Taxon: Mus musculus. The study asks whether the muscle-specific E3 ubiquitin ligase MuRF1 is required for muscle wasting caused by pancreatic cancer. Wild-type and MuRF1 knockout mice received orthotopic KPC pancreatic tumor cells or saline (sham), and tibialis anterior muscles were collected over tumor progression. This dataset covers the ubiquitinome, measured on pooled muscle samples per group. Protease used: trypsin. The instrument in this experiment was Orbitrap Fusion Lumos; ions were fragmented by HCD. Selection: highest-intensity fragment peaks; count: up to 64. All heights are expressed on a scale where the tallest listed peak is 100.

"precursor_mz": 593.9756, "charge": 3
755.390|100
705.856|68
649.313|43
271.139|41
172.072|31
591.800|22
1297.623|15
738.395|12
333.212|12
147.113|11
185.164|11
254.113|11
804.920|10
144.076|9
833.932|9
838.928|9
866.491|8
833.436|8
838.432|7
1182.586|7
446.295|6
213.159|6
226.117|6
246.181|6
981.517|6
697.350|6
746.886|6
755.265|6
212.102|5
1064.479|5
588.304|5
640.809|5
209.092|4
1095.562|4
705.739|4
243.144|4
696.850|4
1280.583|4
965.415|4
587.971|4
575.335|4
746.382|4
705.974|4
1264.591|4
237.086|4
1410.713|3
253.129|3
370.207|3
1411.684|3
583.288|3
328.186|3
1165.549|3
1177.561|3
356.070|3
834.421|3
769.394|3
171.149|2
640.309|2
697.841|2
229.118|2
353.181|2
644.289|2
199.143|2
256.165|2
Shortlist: {"NGVVLDSNDKYEISVK": "very high, 99%"}
Chemical formula: C77H126N20O28 | Precursor mass error: -0.0 ppm | Bond coverage: 15 of 15 | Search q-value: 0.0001 | Source protein: Titin (Ttn, A2ASS6) | Location: 2749-2764
What each peak is:
  144.076 a2
  147.113 y1
  171.149 VV-CO internal
  172.072 b2
  185.164 VL-CO internal
  199.143 VV internal
  213.159 VL internal
  229.118 LD internal
  243.144 a3
  246.181 y2
  253.129 b3-H2O
  254.113 b3-NH3
  256.165 GVV internal
  271.139 b3
  328.186 VLD internal
  333.212 y3
  353.181 b4-NH3
  370.207 b4
  446.295 y4
  575.335 y5
  583.288 y10-NH3 2+
  587.971 prec-H2O 3+
  588.304 prec-NH3 3+
  591.800 y10 2+
  640.309 y11-H2O 2+
  640.809 y11-NH3 2+
  649.313 y11 2+
  696.850 y12-H2O 2+
  697.350 y12-NH3 2+
  705.856 y12 2+
  738.395 y6
  746.382 y13-H2O 2+
  746.886 y13-NH3 2+
  755.390 y13 2+
  804.920 y14 2+
  833.436 y15 2+
  833.932 y15 2+ 13C
  866.491 y7
  981.517 y8
  1095.562 y9
  1182.586 y10
  1280.583 y11-NH3
  1297.623 y11
  1410.713 y12